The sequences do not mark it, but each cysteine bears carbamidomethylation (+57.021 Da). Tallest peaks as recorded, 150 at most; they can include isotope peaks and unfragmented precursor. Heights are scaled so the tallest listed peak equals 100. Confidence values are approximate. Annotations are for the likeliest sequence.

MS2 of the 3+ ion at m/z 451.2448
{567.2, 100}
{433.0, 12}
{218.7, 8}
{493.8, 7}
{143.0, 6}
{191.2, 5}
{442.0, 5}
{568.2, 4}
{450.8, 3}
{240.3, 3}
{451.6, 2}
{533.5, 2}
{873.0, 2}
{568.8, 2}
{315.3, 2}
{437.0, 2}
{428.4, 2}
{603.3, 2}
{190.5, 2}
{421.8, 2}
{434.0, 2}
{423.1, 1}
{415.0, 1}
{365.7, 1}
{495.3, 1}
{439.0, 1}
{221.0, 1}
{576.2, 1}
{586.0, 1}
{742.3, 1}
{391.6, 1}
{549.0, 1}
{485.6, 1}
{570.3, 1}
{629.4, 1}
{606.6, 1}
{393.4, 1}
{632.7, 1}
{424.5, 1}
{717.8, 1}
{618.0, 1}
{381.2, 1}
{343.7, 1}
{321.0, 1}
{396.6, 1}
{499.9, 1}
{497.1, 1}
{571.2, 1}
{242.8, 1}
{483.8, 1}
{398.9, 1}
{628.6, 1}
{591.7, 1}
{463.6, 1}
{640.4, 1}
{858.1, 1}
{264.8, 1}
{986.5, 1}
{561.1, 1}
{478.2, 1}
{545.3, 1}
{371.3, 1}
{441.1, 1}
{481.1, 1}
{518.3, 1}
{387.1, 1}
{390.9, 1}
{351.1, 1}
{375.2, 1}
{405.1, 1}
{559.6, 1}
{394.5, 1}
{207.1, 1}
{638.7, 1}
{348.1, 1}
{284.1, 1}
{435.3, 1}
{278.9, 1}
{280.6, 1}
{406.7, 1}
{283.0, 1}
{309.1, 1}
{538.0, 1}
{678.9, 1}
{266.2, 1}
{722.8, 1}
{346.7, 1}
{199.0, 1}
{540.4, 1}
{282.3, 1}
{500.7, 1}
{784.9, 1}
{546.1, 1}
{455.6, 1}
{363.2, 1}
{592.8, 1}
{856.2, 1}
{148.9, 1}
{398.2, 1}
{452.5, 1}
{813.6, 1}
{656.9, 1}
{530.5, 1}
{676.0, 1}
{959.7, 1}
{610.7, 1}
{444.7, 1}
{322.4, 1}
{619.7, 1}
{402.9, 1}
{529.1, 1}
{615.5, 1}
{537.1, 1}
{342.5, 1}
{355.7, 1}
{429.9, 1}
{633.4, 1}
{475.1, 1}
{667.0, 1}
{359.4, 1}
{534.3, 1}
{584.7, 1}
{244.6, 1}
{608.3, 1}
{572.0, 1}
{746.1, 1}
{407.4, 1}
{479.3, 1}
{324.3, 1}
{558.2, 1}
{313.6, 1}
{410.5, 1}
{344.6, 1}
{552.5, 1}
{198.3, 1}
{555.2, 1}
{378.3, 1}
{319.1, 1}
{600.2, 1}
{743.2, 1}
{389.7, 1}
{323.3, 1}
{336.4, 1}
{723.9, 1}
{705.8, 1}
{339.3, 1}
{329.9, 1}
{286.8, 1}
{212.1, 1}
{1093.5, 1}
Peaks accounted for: y9++ at 493.8, y10++ +F at 567.2, b2+ +SM at 218.7
Proposed peptides: {"SMFLMLAPKADK": "99%"}
Calculated monoisotopic mass: 1350.7040 Da | Mass error: +6.4 ppm | Protein's organism: Trichococcus patagoniensis | Precursor neutral mass: 1350.713 Da | Residues whose order the peaks leave open: S1-M2, L4-K12

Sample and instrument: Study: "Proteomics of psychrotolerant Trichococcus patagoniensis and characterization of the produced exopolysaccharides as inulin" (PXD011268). The sample was taken from Trichococcus patagoniensis. Experimental condition: strain: DSM 18806T; material: cells; treatment: growth at 0 °C; extract: French press lysate, in-gel tryptic digest; fraction: gel slice d. Digestion: trypsin. Fragmentation was carried out by CID, with LTQ Orbitrap as the instrument. Fragments were measured at unit resolution, so match them within 0.5 m/z.